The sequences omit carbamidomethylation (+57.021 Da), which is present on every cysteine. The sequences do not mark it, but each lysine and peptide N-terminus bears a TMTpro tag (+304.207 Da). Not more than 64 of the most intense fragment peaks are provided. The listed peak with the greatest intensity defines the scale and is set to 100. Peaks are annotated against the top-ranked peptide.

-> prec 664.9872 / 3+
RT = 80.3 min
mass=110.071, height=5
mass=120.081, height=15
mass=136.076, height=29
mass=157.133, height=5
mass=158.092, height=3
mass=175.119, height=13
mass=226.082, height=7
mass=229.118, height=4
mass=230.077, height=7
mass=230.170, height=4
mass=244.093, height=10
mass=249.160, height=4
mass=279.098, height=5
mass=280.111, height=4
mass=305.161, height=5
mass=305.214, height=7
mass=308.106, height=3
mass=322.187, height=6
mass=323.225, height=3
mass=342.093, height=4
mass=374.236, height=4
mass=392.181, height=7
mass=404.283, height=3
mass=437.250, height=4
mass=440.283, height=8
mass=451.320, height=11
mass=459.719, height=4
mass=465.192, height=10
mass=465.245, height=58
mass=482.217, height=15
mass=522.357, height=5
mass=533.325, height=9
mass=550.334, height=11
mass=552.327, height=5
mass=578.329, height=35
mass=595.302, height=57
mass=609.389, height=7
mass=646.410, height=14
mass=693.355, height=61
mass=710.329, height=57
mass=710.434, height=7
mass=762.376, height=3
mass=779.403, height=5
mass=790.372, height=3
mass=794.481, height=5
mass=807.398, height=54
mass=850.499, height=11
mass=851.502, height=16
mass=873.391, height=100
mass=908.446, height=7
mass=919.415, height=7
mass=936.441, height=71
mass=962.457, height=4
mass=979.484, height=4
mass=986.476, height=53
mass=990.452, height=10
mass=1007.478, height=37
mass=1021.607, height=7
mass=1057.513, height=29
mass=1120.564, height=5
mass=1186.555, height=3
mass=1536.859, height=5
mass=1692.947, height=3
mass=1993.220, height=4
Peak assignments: 175.119 is y1 +R, 322.187 is y2 +F, 482.217 is y3 +C, 595.302 is y4 +I, 710.329 is y5 +D, 873.391 is y6 +Y, 986.476 is y7 +L, 1057.513 is y8 +A, 1186.555 is y9 +E, 465.245 is b1 +C, 578.329 is b2 +I, 693.355 is b3 +D, 807.398 is b4 +N, 936.441 is b5 +E, 1007.478 is b6 +A, 1120.564 is b7 +L, 158.092 is y1-NH3, 305.161 is y2-NH3, 465.192 is y3-NH3, 790.372 is b4-NH3, 919.415 is b5-NH3, 990.452 is b6-NH3, 437.250 is a1, 550.334 is a2, 779.403 is a4, 908.446 is a5, 979.484 is a6, 226.082 is int(NE-H2O), 229.118 is int(ID), 230.077 is int(DN), 244.093 is int(NE), 279.098 is int(YD), 280.111 is int(CF-CO), 308.106 is int(CF), 392.181 is int(LYD), 120.081 is F immonium, 136.076 is Y immonium, 305.214 is tag ion
Proposed peptides:
  CIDNEALYDICFR, probability 99%
Mass error: -0.4 ppm | Explained intensity: 84% | Backbone bonds with an ion: 12 of 12 | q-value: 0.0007 | Observed mass: 1991.940 Da | Termini: one end was not made by the enzyme | Order not fixed by the main ion series: none

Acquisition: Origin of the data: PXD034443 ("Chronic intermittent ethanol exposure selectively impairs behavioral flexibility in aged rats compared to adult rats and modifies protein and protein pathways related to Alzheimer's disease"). The sample was prepared from Rattus norvegicus. Conditions of this sample: material: hippocampus; time: young adult (8 weeks old at start); tmt mix: ethanol gavage and water gavage rats; fraction: 19. The protease used was trypsin. Run on Q Exactive HF.